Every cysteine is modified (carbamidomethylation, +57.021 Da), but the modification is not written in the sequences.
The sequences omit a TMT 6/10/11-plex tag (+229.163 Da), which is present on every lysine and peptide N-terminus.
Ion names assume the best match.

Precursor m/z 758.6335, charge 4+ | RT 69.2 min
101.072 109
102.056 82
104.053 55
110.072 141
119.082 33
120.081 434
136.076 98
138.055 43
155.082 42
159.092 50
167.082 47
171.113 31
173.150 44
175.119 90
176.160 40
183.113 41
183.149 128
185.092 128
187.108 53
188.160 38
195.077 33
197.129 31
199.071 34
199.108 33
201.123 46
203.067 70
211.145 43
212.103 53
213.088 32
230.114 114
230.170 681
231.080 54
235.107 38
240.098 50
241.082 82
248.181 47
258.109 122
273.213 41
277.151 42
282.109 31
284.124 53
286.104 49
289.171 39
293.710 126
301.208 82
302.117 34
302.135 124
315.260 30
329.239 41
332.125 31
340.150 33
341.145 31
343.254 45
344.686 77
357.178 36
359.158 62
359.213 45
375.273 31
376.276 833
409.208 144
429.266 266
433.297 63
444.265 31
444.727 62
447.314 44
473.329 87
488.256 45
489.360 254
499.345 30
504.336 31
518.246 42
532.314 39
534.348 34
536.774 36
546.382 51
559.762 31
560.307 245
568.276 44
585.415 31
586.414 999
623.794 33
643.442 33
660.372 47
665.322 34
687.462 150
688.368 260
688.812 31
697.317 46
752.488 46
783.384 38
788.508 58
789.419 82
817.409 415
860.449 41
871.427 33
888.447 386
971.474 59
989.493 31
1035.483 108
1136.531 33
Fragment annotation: y1 376.276; y2 489.360; y3 586.414; y3 2+ 293.710; y4 687.462; y5 788.508; b1 301.208; b2 429.266; b3 560.307; b4 688.368; b5 817.409; b6 888.447; b7 1035.483; b8 1136.531; y10-H2O 2+ 660.372; b6-NH3 871.427; a1 273.213; a3 532.314; a5 789.419; a6 860.449; internal-TP-CO 171.113; internal-PI-CO 183.149; internal-VS 187.108; internal-TP 199.108; internal-SD 203.067; internal-PI 211.145; internal-TQ-H2O 212.103; internal-TQ 230.114; internal-FS 235.107; internal-QE-H2O 240.098; internal-QE 258.109; internal-VSD-H2O 284.124; internal-VSD 302.135; internal-TQE-H2O 341.145; internal-QEV 357.178; internal-TQE 359.158; Imm-Q 101.072; Imm-E 102.056; Imm-M 104.053; Imm-F 120.081; intact tag 230.170
Match: AQMQEAM[Oxidation]TQEVSDVFSDTTTPIK
P(correct): 99%
Alternative assignments: none
Chemical formula: C123[13C]8H213N29[15N]2O46S2
Monoisotopic mass: 3030.4931 Da
Precursor mass error: +3.9 ppm
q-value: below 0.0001
Observed mass: 3030.505 Da

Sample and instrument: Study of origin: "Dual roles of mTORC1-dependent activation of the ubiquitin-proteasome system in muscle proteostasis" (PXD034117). Sample source (organism): Mus musculus. Recorded for this sample: material: skeletal muscle. Peptides were generated by digestion with trypsin. These spectra were measured on Q Exactive HF.